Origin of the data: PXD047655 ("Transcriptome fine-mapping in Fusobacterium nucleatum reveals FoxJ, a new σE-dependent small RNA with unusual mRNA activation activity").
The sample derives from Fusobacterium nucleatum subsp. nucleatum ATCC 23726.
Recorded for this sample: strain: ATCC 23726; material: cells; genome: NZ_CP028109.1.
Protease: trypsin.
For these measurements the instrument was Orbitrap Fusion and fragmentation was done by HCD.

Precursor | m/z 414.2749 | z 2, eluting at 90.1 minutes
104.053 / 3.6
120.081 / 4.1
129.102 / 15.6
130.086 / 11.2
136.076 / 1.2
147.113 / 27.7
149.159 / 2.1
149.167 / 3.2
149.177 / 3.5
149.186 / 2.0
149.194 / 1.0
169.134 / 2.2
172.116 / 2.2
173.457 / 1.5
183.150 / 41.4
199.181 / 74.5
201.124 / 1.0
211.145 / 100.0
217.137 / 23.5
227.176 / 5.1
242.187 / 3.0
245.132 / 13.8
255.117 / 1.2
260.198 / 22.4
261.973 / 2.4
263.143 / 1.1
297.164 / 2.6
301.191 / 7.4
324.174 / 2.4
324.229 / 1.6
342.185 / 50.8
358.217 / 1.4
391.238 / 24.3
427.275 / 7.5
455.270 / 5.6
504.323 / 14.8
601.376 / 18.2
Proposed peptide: LIPLMIK
Probability correct: 0.95
Molecular formula: C40H74N8O8S
Calculated mass: 826.5350 Da
Precursor error: +0.3 ppm
Matched intensity: 92%
Bond coverage: 5 of 6
Protein's organism: Fusobacterium nucleatum
Measured neutral mass: 826.535 Da
Order taken from the database: none
Peak annotations: 104.053 is imm(M) | 129.102 is y1-H2O | 130.086 is y1-NH3 | 147.113 is y1 | 183.150 is internal IP-CO | 199.181 is a2 | 211.145 is internal IP | 217.137 is internal LM-CO | 227.176 is b2 | 242.187 is y2-H2O | 245.132 is internal LM | 260.198 is y2 | 301.191 is y5 2+ | 324.229 is b3 | 342.185 is internal PLM | 358.217 is internal LMI | 391.238 is y3 | 455.270 is internal IPLM | 504.323 is y4 | 601.376 is y5